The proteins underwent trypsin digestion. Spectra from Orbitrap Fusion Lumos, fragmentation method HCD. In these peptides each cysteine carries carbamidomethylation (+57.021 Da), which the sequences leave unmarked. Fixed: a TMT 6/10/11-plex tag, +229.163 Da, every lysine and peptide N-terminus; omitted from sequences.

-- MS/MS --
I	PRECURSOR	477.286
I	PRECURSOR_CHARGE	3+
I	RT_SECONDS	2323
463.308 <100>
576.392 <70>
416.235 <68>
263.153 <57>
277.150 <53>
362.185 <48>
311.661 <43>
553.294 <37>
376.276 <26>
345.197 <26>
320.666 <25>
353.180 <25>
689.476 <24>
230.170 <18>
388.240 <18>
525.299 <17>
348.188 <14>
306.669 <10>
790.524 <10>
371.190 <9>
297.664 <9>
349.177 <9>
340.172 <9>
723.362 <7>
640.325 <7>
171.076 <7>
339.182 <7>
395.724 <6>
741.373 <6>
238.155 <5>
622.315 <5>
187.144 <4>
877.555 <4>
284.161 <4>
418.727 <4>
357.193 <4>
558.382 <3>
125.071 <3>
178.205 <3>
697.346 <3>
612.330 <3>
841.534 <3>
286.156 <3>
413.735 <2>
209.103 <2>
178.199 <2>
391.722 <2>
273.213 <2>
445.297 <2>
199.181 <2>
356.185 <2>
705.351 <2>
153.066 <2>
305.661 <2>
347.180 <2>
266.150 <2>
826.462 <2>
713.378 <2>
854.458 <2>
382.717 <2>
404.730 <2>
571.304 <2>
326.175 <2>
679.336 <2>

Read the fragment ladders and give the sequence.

The precursor's neutral mass is 1428.836 Da, given m/z 477.286 and charge 3+.

y series | from C-terminus | start H2O + H+ (19.018):
y1 376.276: +357.258 = K(+229.16)
y2 463.308: +87.032 = S
y3 576.392: +113.084 = L/I
y4 689.476: +113.084 = L/I
y5 790.524: +101.048 = T
y6 877.555: +87.031 = S
From the last y ion up to MH+: 552.29 = possibly H + W, after taking off the terminal +229.16

Start at 1.007 (a proton) and follow the b series from the N-terminus:
b1 345.197: +344.190 = D with the terminal +229.16
b2 416.235: +71.038 = A
b3 553.294: +137.059 = H
b4 640.325: +87.031 = S
b5 741.373: +101.048 = T
b6 854.458: +113.085 = L/I
Going from the last b ion to the whole peptide (MH+ minus water): 557.37 = a gap that this step does not resolve

The matched peptide reads DAHSTLLSK and has a calculated mass of 1428.834 Da. Caveat: nothing in these steps tells L from I.

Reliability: high
Assignments:
m/z 376.276: y1
m/z 463.308: y2
m/z 576.392: y3
m/z 689.476: y4
m/z 790.524: y5
m/z 877.555: y6
m/z 345.197: b1
m/z 416.235: b2
m/z 553.294: b3
m/z 277.150: b3++
m/z 640.325: b4
m/z 320.666: b4++
m/z 741.373: b5
m/z 371.190: b5++
m/z 854.458: b6
m/z 445.297: y2-H2O
m/z 558.382: y3-H2O
m/z 622.315: b4-H2O
m/z 311.661: b4-H2O++
m/z 723.362: b5-H2O
m/z 362.185: b5-H2O++
m/z 418.727: b6-H2O++
m/z 388.240: a2
m/z 525.299: a3
m/z 612.330: a4
m/z 713.378: a5
m/z 826.462: a6
m/z 209.103: internal-AH
m/z 230.170: tag ion